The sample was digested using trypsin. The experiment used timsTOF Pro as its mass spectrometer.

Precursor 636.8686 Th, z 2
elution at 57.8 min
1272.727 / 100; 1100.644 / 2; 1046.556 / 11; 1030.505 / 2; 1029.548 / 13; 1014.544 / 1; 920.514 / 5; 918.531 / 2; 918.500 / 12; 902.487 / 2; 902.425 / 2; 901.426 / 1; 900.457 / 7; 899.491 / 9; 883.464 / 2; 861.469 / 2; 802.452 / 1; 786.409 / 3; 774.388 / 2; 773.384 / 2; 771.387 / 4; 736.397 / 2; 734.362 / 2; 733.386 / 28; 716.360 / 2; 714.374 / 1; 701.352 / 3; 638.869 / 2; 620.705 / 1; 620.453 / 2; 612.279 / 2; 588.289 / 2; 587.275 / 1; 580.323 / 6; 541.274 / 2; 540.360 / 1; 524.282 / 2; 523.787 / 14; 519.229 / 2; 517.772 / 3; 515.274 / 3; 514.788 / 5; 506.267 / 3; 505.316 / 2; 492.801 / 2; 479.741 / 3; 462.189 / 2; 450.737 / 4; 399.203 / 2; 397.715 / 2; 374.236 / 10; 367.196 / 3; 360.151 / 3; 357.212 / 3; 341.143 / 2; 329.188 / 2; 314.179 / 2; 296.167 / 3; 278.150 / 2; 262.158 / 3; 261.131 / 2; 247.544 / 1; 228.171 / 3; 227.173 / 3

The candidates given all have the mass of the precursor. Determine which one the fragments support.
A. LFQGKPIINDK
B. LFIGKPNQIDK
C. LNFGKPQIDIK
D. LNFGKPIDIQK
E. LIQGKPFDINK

E, namely LIQGKPFDINK.

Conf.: 99%
Fragment assignments: b2 (227.17), internal-QGK (314.18), y3-17 (357.21), internal-PFD (360.15), y6^2 (367.20), y3 (374.24), y9-18^2 (514.79), y9-17^2 (515.27), y9^2 (523.79), y10^2 (580.32), internal-PFDIN (587.28), y6-17 (716.36), y6 (733.39), y7 (861.47), b8 (899.49), y8 (918.50), y9-17 (1029.55), y9 (1046.56), precursor (1272.73)